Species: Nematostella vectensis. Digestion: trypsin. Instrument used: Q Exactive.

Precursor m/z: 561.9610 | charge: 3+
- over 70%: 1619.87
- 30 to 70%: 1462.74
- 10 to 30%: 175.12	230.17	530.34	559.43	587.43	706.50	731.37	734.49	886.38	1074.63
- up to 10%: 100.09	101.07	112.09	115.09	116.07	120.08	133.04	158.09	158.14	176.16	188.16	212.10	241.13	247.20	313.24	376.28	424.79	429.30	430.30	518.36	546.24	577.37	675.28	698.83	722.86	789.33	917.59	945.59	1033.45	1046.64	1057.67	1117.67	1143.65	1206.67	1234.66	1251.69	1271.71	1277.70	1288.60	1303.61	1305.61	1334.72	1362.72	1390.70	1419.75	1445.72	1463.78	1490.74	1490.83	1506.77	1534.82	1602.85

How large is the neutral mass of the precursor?
The neutral mass is 1682.861 Da, from (m/z − 1.00728) × 3.

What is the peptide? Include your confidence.
(+229.16)-K(+229.16)FPNEC(+57.02)QM(+15.99)R, confident

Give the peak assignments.
175.12 [y1+], 587.43 [b1+], 734.49 [b2+], 945.59 [b4+], 1074.63 [b5+], 1234.66 [b6+], 1362.72 [b7+], 158.09 [y1-NH3+], 546.24 [y4-CH4SO+], 675.28 [y5-CH4SO+], 789.33 [y6-CH4SO+], 886.38 [y7-CH4SO+], 1033.45 [y8-CH4SO+], 559.43 [a1+], 706.50 [a2+], 917.59 [a4+], 1046.64 [a5+], 1206.67 [a6+], 1334.72 [a7+], 101.07 [imm Q], 112.09 [imm R-NH3], 120.08 [imm F], 133.04 [imm C(cam)], 230.17 [tag ion]